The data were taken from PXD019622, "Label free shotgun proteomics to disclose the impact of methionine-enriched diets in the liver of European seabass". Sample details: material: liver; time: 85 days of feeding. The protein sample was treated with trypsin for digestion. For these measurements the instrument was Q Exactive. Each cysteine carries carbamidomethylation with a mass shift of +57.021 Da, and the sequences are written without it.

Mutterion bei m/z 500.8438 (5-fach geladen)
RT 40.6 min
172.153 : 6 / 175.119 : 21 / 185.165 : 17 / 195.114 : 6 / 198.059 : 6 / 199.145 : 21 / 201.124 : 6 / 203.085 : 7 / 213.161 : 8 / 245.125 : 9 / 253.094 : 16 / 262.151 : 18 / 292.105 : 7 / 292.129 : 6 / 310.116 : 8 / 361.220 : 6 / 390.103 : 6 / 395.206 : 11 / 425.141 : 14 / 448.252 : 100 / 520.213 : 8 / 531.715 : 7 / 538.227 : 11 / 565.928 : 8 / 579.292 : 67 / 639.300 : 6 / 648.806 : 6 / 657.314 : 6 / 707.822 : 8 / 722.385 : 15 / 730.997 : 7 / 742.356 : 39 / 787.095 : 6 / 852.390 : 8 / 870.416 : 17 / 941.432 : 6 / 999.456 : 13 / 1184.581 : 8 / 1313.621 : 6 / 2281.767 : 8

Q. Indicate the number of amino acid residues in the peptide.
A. It contains 22 residues.

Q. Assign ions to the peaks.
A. 175.119 (y_1) | 185.165 (int. VL-CO) | 199.145 (b_2) | 213.161 (int. VL) | 245.125 (y_2-NH3) | 253.094 (int. DH) | 262.151 (y_2) | 292.129 (int. QY) | 310.116 (int. GDH) | 361.220 (y_3) | 425.141 (int. GDHD) | 448.252 (y_4) | 579.292 (y_5) | 657.314 (y_11²⁺) | 742.356 (y_6) | 870.416 (y_7) | 999.456 (y_8) | 1184.581 (y_10) | 1313.621 (y_11)

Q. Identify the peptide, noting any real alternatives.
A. VVLGDHDINSHEGKEQYMSVSR [99%]

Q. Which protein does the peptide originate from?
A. pancreatic elastase (ELA3, E6ZF37), residues 88 to 109.